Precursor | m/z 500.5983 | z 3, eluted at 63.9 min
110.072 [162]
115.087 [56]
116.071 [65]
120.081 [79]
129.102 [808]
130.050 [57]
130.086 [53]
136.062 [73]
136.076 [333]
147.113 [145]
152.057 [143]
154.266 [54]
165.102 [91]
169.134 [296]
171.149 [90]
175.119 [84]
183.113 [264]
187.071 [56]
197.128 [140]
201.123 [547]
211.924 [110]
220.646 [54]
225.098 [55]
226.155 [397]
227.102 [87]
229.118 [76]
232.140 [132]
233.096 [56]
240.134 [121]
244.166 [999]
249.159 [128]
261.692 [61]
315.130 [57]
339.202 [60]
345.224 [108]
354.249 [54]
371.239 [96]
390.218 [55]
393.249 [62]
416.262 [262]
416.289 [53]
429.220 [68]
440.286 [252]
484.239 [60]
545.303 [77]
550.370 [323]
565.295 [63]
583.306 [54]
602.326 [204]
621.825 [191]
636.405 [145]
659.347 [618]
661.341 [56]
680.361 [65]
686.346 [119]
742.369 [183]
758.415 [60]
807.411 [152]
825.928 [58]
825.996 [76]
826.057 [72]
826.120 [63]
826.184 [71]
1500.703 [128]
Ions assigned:
175.119 → y1
232.140 → y2
345.224 → y3
416.262 → y4
545.303 → y5
602.326 → y6
659.347 → y7
742.369 → b7
758.415 → y8
Peptide: GKVNVDEVGGEALGR
Reliability: 0.99
Alternative assignments: -
Molecular formula: C62H106N20O23
Monoisotopic mass: 1498.7740 Da
Precursor mass error: -0.6 ppm
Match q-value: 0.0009
Protein: Hemoglobin subunit beta (HBB, P68871)
Protein's organism: Homo sapiens
Order not shown by the fragments: G1-E7

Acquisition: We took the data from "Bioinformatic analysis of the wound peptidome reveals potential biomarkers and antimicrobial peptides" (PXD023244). The sample under study is from Homo sapiens. Experimental condition: material: wound fluid; method: Q Exactive HF-X, label free, data-dependent acquisition. No digest: the peptides were measured without adding a protease.